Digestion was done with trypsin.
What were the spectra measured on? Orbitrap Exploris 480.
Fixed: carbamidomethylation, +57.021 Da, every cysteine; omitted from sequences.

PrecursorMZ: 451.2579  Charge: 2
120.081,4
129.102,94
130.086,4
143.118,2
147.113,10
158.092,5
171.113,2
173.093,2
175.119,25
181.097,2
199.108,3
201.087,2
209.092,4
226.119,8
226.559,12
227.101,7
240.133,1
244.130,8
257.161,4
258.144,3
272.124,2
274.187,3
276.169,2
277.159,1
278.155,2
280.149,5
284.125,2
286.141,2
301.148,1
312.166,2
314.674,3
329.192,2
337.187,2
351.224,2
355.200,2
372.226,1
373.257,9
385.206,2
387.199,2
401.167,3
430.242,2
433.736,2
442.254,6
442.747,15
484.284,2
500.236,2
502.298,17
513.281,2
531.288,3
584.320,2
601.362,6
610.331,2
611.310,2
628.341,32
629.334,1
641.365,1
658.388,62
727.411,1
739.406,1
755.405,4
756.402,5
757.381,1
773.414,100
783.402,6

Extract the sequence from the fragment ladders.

Precursor m/z 451.2579 at 2+ works out to 900.501 Da neutral mass.

Reading the y ions from the C-terminus, with water plus a proton (19.018) as the start:
y1 175.119: +156.101 = R
y2 274.187: +99.068 = V
y3 373.257: +99.070 = V
y4 502.298: +129.041 = E
y5 601.362: +99.064 = V
y6 658.388: +57.026 = G
y7 773.414: +115.026 = D
Remainder from the last y ion to MH+: 128.09 = K

b series, read from the N-terminus, starting from a proton (1.007):
b2 244.130: +243.123 = a gap, perhaps D + K, or R + S
b3 301.148: +57.018 = G
b 628.341: +327.193 = a stretch that the mass alone does not identify
b 727.411: +99.070 = V
Remainder from the last b ion to MH+ minus water: 156.09 = R

The matched peptide is KDGVEVVR, calculated mass 900.503 Da.

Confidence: 0.99
Explained peaks: 158.092 (y1-NH3), 175.119 (y1), 226.119 (b2-H2O), 227.101 (b2-NH3), 244.130 (b2), 257.161 (y2-NH3), 272.124 (int(DGV)), 274.187 (y2), 284.125 (b3-NH3), 286.141 (int(GVE)), 301.148 (b3), 314.674 (b6++), 355.200 (b7-H2O++), 373.257 (y3), 385.206 (int(GVEV)), 401.167 (int(DGVE)), 442.254 (precursor-H2O++), 442.747 (precursor-NH3++), 484.284 (y4-H2O), 502.298 (y4), 601.362 (y5), 610.331 (b6-H2O), 611.310 (b6-NH3), 628.341 (b6), 641.365 (y6-NH3), 658.388 (y6), 727.411 (b7), 755.405 (y7-H2O), 756.402 (y7-NH3), 773.414 (y7)